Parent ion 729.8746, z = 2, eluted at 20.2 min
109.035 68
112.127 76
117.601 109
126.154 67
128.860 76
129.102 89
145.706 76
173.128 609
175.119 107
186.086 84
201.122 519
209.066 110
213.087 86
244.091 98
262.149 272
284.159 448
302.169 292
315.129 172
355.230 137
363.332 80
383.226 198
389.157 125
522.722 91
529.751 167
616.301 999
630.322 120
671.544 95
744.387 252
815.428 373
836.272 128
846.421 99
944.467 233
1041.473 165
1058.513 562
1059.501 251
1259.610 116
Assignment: SLTVNEAKPQESR
Confidence: firm
Formula: C60H103N19O23 | Calculated monoisotopic mass: 1457.7474 Da | Share of listed intensity explained: 68% | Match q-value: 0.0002 | Species: Nitrospira moscoviensis | Residues the ladder does not order: S1-L2, P9-E11
Annotated peaks: [(173.13, "a2"), (175.12, "y1"), (201.12, "b2"), (244.09, "internal-NE"), (262.15, "y2"), (284.16, "b3-H2O"), (302.17, "b3"), (315.13, "internal-NEA"), (383.23, "b4-H2O"), (616.30, "y5"), (744.39, "y6"), (815.43, "y7"), (944.47, "y8"), (1058.51, "y9")]

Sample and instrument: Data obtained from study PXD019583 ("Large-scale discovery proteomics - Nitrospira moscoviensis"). The sample derives from Nitrospira moscoviensis. The sample: run type: fraction series; strain: M-1; genome: NZ_CP011801.1; material: cells; medium: NOB mineral salts medium with nitrite; setting: membrane bioreactor, steady state; extract: soluble protein fraction, high pH reversed-phase fractionated; fraction: high pH fraction 2. Enzyme: trypsin. Which instrument? Q Exactive.